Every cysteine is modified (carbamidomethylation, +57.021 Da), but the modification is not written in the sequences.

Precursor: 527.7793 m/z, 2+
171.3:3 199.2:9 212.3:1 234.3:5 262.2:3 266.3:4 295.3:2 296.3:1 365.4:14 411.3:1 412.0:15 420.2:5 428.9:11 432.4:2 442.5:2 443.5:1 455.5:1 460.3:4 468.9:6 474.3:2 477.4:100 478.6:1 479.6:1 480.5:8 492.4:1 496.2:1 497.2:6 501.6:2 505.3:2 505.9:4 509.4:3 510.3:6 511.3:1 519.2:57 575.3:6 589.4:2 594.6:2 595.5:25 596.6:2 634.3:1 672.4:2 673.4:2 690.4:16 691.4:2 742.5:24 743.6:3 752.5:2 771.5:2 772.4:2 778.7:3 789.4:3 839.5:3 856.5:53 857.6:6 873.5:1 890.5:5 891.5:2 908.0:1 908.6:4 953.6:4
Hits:
1. TPNFDDVLK[Label:13C(6)] - 99%
Molecular formula: C41[13C]6H73N11O16
Calculated mass: 1053.5438 Da
Cleavages seen: 7 of 8
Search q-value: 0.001
Protein's organism: Saccharomyces cerevisiae
Precursor neutral mass: 1053.544 Da
Order taken from the database: L8-K9
Fragment ions: 477.4 -> y8^2+, 519.2 -> precursor-18^2+, 856.5 -> y7, 595.5 -> y5, 742.5 -> y6, 690.4 -> b6, 365.4 -> y3, 428.9 -> y7^2+, 199.2 -> b2, 480.5 -> y4, 575.3 -> b5, 857.6 -> y7 iso1, 953.6 -> y8, 460.3 -> b4, 266.3 -> y2, 743.6 -> y6 iso1, 839.5 -> y7-17, 789.4 -> b7, 171.3 -> a2, 596.6 -> y5 iso1, 772.4 -> b7-17, 691.4 -> b6 iso1

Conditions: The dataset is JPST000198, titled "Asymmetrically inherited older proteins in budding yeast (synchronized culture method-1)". In terms of species, the sample is from Saccharomyces cerevisiae. Alpha-factor G1 arrest, one synchronized cycle with stable isotope amino acid pulse labelling of new proteins, separation of mother and daughter cells, protein fractionation into up to 24 fractions, LC-MS/MS on LTQ Orbitrap. Sample details: material: mother cells; treatment: alpha-factor synchronization; time: one cell cycle after G1 release; fraction: fraction 3. Protein cleavage by trypsin. Data acquired on LTQ Orbitrap. Fragment tolerance: 0.5 m/z.